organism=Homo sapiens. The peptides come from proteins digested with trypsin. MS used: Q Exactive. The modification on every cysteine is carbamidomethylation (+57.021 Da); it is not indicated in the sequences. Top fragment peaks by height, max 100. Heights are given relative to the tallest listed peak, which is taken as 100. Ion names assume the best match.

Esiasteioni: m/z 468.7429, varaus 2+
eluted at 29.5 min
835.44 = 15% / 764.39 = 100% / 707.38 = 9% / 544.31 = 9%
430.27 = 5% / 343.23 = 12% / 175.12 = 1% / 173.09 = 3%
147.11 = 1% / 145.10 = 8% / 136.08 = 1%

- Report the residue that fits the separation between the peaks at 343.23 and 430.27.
  Gap of 87.04 observed, consistent with residue mass 87.03 for serine (S).

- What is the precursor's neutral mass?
  935.471 Da, which is the difference m/z − 1.00728 multiplied by 2.

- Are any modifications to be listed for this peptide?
  No, none.

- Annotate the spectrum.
  * 764.39 = y7
* 835.44 = y8
* 343.23 = y3
* 544.31 = y5
* 707.38 = y6
* 145.10 = a2
* 430.27 = y4
* 173.09 = b2
* 147.11 = y1
* 136.08 = imm Y

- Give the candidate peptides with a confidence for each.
  TAGYNSPVK, 99%